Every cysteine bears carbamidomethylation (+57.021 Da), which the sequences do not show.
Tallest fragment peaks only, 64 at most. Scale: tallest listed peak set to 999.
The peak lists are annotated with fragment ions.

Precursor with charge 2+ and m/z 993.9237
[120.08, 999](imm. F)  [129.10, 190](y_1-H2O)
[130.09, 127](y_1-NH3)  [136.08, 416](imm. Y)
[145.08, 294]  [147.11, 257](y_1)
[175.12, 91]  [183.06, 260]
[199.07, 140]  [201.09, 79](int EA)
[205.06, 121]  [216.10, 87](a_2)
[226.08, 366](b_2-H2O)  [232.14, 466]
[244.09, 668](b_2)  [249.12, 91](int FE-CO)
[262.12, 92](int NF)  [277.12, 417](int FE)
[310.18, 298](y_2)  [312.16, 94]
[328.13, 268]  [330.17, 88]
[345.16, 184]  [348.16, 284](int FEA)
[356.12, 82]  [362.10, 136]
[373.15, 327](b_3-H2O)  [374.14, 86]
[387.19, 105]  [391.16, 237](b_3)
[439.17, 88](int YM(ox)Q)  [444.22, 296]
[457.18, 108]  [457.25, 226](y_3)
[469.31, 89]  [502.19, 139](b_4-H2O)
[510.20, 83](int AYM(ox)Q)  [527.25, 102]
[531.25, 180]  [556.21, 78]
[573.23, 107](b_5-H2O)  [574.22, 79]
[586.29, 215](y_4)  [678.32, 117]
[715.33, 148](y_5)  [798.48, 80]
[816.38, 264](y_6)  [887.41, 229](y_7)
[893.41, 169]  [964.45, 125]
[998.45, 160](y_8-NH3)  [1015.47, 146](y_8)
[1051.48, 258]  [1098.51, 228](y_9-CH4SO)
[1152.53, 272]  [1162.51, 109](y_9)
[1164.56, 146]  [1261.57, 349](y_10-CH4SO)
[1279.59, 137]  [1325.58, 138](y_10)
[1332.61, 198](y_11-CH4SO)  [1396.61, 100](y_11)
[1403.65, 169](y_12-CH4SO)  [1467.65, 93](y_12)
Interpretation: ENFEAAYM(ox)QATEEFYK (prob. 99%)
Mods: oxidation on M8; Calculated monoisotopic mass: 1985.8353 Da; Backbone bonds with an ion: 14 of 15; Observed mass: 1985.833 Da

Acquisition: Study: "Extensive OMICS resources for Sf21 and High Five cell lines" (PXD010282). Species in the dataset: Spodoptera frugiperda and Trichoplusia ni. Sample conditions: strain: Sf21; material: cells; extract: tryptic peptides, high pH reversed-phase prefractionated; method: MaxQuant Andromeda peak list, HCD FTMS. Digestion of the proteins employed trypsin. The software merged each recognised isotope cluster into one peak at charge 1.